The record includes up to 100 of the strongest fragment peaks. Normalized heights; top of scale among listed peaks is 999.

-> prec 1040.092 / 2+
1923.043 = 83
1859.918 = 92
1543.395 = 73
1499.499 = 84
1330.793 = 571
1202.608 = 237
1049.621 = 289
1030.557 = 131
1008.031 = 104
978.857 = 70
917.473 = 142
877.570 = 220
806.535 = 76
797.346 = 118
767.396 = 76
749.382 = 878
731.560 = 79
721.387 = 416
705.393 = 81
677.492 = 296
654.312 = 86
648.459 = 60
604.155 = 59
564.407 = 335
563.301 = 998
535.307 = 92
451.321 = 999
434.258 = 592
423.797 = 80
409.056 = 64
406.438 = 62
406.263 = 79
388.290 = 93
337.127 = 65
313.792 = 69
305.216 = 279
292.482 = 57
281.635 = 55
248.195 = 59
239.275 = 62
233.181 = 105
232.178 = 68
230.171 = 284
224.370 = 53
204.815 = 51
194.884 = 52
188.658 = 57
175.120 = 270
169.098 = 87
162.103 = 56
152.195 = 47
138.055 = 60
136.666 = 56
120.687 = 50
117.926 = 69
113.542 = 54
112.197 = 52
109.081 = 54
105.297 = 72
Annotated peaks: 169.098 (internal PA), 305.216 (tag ion), 406.263 (a1), 434.258 (b1), 451.321 (y1), 535.307 (a2), 563.301 (b2), 564.407 (y2), 677.492 (y3), 721.387 (a3), 749.382 (b3), 806.535 (y4), 877.570 (y5), 917.473 (b5), 1030.557 (b6), 1049.621 (y7), 1202.608 (b8), 1330.793 (y10)
Likeliest peptide: [+304.2071]-EEWPALGDAEILK[+304.2071] [99%]
PTMs: a TMTpro tag on the N-terminus and a TMTpro tag on K13
Explained intensity: 67%
Bond coverage: 10 of 12

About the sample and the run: Source species: Mus musculus. Sample details: material: heart tissue; fraction: 31. Peptides were generated by digestion with trypsin. Setup: Q Exactive HF, HCD.